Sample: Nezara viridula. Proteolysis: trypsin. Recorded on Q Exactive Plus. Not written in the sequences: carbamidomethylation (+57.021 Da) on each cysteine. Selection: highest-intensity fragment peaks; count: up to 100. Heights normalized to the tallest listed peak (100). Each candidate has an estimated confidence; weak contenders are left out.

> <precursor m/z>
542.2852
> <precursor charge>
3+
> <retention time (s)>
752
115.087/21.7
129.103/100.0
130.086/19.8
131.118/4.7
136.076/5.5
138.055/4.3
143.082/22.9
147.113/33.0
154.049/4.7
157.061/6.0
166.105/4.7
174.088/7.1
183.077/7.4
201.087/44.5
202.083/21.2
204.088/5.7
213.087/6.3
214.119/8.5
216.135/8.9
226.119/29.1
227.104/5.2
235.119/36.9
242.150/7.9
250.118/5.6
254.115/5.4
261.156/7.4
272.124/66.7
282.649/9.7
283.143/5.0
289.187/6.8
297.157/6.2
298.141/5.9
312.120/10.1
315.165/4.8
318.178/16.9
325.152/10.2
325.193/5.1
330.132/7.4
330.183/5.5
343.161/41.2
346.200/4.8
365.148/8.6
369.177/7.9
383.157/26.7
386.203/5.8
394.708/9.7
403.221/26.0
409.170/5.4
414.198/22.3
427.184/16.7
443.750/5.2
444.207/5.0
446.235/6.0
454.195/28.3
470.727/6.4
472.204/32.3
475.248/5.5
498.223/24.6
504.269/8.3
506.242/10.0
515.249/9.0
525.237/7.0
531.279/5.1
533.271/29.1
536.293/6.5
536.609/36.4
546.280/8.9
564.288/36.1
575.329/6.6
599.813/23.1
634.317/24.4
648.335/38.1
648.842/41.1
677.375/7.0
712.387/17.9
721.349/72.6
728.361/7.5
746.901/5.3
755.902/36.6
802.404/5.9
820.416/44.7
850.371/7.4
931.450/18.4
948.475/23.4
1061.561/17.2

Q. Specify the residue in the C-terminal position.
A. K = lysine.

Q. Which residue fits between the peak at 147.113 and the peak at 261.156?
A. Subtraction gives 114.043, which matches the residue mass of asparagine (N) (114.043).

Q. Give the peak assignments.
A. 129.103 (y1-18), 130.086 (y1-17), 147.113 (y1), 174.088 (a2), 202.083 (b2), 214.119 (b4^2), 216.135 (internal-SK), 235.119 (internal-PH), 242.150 (internal-IQ), 261.156 (y2), 282.649 (b5^2), 297.157 (internal-QVS-18), 315.165 (internal-QVS), 318.178 (y3), 394.708 (b7-17^2), 403.221 (b7^2), 443.750 (b8-18^2), 446.235 (y4), 504.269 (y14^3), 531.279 (y10^2), 533.271 (y5), 536.293 (a5), 536.609 (parent-17^3), 546.280 (b5-18), 564.288 (b5), 575.329 (internal-PHIQV), 599.813 (y11^2), 634.317 (y6), 648.335 (y12^2), 648.842 (y12^2 isotope), 677.375 (b6), 712.387 (y13^2), 721.349 (y7), 746.901 (y14-18^2), 755.902 (y14^2), 802.404 (y8-18), 820.416 (y8), 931.450 (y9-17), 948.475 (y9), 1061.561 (y10)

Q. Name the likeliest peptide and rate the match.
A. NSKPHIQVSTSQGNK
Confidence in the match: confident